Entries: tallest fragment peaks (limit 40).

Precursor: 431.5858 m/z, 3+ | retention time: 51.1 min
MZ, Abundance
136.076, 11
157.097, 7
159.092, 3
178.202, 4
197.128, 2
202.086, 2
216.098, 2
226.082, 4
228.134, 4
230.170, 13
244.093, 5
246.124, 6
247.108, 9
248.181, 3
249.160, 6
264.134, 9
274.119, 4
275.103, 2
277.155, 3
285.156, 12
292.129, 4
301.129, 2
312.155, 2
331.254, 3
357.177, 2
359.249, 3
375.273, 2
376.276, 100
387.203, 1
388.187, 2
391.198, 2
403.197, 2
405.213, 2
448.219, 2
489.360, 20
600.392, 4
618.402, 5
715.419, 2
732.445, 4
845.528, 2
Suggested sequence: GVQYLNEIK(+229.16)
Assignment confidence: 99%
Modified residues: a TMT 6/10/11-plex tag on K9
Molecular formula: C56[13C]4H98N13[15N]O17
Precursor error: +1.3 ppm
Explained intensity: 82%
Backbone bonds with an ion: 7 of 8
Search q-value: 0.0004
From protein: Elongation factor 2 (Eef2, P58252)
Protein positions: 668-676
Observed mass: 1291.736 Da
Residues whose order the peaks leave open: G1-V2
Interpreted peaks:
m/z 136.076: imm(Y)
m/z 157.097: b2
m/z 216.098: internal NE-CO
m/z 226.082: internal NE-H2O
m/z 228.134: internal VQ
m/z 230.170: intact tag
m/z 244.093: internal NE
m/z 249.160: internal YL-CO
m/z 264.134: internal QY-CO
m/z 277.155: internal YL
m/z 285.156: b3
m/z 292.129: internal QY
m/z 357.177: internal LNE
m/z 359.249: y1-NH3
m/z 376.276: y1
m/z 391.198: internal VQY
m/z 405.213: internal QYL
m/z 448.219: b4
m/z 489.360: y2
m/z 600.392: y3-H2O
m/z 618.402: y3
m/z 715.419: y4-NH3
m/z 732.445: y4
m/z 845.528: y5

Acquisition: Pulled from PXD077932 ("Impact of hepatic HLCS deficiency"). This one is from Mus musculus. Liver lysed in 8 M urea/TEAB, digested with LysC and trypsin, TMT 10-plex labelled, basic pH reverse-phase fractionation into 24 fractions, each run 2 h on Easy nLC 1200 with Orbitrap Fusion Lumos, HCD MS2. Recorded for this sample: run type: fraction series; material: liver; genotype: Hlcs floxed; time: 24 h fasted; tmt mix: eGFP-injected control and iCre-injected Hlcs liver knockout; fraction: 16. Protease used: trypsin. The fragmentation method was HCD, and the measurements were made on Orbitrap Fusion Lumos.